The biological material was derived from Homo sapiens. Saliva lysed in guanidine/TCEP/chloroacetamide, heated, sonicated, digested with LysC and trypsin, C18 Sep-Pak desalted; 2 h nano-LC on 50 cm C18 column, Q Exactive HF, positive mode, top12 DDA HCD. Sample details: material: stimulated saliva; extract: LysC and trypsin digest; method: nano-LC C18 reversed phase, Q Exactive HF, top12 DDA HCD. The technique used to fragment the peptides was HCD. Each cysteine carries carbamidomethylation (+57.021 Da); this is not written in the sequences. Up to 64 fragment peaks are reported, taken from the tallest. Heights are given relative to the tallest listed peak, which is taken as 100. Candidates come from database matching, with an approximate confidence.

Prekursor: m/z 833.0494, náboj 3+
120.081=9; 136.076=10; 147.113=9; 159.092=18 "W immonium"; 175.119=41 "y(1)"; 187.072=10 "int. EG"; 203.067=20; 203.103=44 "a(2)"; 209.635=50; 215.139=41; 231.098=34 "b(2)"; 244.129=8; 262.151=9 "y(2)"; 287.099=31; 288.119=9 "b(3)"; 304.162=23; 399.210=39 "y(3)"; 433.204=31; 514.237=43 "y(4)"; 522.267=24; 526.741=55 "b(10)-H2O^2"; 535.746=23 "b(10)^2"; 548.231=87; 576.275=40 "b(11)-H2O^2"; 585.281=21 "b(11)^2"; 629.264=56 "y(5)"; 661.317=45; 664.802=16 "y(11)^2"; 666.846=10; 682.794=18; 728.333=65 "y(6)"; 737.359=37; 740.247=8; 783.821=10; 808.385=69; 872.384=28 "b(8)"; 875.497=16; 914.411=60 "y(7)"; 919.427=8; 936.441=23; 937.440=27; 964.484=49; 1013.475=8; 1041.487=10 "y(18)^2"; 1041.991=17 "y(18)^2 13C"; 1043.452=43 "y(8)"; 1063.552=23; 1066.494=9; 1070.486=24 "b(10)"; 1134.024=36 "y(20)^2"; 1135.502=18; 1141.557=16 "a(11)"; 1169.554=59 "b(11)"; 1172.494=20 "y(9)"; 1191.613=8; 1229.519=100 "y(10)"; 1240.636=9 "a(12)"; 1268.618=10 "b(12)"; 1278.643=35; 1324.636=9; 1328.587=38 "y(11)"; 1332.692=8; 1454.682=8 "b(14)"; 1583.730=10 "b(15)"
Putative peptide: TEGQGDRQPTVVGEEWVDDHSR
Probability: 99%
Mods: none; Matched intensity: 56%; Cleavages seen: 16 of 21; Protein match: Cornulin (CRNN, Q9UBG3); Residues: 427-448; Neutral mass: 2496.126 Da; Order not shown by the fragments: T1-E2, G5-Q8, P9-T10